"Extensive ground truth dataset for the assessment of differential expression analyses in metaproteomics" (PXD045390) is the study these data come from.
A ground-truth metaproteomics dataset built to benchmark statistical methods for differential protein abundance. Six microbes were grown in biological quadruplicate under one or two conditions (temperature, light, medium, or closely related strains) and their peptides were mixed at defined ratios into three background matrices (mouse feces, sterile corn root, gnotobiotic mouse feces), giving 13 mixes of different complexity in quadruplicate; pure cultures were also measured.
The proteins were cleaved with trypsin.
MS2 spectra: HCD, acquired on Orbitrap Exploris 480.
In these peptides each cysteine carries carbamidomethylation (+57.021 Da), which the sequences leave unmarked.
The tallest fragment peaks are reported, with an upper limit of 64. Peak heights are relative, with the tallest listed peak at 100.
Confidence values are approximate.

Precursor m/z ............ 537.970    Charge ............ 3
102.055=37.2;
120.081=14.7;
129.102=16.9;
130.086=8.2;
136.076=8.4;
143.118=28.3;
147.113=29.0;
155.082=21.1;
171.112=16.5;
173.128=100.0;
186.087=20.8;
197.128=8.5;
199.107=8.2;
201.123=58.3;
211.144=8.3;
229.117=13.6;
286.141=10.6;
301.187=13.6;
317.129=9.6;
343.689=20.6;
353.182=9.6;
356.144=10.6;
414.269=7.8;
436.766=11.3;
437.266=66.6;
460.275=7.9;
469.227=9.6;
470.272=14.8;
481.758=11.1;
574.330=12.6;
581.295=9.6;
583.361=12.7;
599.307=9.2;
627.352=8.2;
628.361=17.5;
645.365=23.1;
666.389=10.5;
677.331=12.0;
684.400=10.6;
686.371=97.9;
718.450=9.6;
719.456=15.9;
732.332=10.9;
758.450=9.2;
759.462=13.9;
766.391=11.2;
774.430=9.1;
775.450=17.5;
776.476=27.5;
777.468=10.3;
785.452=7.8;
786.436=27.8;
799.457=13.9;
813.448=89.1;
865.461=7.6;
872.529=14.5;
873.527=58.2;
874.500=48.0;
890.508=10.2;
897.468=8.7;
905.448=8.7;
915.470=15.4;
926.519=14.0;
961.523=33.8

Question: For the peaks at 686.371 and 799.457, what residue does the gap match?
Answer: Spacing 113.086 -> leucine or isoleucine (L/I), residue mass 113.084.

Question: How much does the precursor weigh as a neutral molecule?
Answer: (m/z − 1.00728) × 3 = 1610.888 Da.

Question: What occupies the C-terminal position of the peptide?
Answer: Lysine, K.

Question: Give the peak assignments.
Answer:
147.113 → y1 +K
460.275 → y4 +ELA
686.371 → y6 +PE
343.689 → y6 2+
799.457 → y7 +L
628.361 → y11 2+
470.272 → b4
583.361 → b5 +L
684.400 → b6 +T
813.448 → b7 +E
926.519 → b8 +L
129.102 → y1-H2O
130.086 → y1-NH3
201.123 → y2-NH3
666.389 → b6-H2O
785.452 → a7
356.144 → internal-PEE
469.227 → internal-ELPE
102.055 → imm. E

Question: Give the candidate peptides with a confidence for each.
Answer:
- AREILTELPEELAK, 99%
Likely interfering peptide: IDPTATVEGTDVIGPK (3+, m/z 538.29): b2 229.117, y3 301.187, y4 414.269, b6 599.307, y8 786.436